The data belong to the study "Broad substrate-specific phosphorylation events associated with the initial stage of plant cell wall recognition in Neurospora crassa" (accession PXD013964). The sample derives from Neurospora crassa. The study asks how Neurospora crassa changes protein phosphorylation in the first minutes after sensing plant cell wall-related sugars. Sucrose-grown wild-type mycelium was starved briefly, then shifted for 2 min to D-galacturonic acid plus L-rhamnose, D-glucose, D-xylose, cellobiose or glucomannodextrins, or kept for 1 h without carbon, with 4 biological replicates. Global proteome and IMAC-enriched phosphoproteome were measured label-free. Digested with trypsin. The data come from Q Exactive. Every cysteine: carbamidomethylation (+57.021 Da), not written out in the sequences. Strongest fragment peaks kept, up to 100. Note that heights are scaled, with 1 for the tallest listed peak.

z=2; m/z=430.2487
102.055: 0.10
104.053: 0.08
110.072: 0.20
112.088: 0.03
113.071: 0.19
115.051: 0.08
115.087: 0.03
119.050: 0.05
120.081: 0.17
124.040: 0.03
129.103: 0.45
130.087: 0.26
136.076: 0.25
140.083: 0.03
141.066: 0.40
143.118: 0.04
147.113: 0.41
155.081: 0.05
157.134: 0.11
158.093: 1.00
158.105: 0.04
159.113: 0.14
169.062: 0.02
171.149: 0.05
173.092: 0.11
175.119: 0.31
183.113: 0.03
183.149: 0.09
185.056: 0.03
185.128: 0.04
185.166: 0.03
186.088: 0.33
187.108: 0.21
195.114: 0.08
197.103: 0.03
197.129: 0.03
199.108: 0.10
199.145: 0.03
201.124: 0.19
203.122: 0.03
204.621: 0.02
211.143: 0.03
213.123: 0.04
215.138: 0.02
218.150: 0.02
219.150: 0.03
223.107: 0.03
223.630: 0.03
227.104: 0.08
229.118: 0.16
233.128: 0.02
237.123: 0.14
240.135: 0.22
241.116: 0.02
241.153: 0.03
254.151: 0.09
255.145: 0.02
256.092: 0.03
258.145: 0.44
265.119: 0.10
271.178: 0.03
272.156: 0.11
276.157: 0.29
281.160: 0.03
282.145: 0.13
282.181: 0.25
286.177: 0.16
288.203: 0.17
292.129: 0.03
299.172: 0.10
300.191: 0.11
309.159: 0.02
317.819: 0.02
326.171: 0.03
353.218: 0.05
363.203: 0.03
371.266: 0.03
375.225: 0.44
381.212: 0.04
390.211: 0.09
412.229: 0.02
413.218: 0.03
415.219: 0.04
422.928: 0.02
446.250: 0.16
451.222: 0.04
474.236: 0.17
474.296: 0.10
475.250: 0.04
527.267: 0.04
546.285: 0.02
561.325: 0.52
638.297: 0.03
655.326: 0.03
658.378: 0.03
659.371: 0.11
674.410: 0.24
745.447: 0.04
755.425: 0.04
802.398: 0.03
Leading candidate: NALSVVEK
Confidence: confident, 99%
Modifications: none | Backbone bonds with an ion: 7 of 7 | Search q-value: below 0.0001 | Protein match: Ser/Thr protein phosphatase (NCU09861, V5IL20) | Protein positions: 336-343 | Protein's organism: Neurospora crassa | Stretches of unproven order: none
Peak annotations: a2 158.09, y5 561.33, y1-H2O 129.10, y2-H2O 258.15, y3 375.23, y1 147.11, b2 186.09, y2 276.16, y1-NH3 130.09, int. LSV-H2O 282.18, y6 674.41, int. SVV 286.18, b3-NH3 282.15, int. LSV 300.19, y4 474.30, b3 299.17, imm. E 102.06, int. SVVE 415.22, y7 745.45, b3-H2O 281.16, a3 271.18, b2-NH3 169.06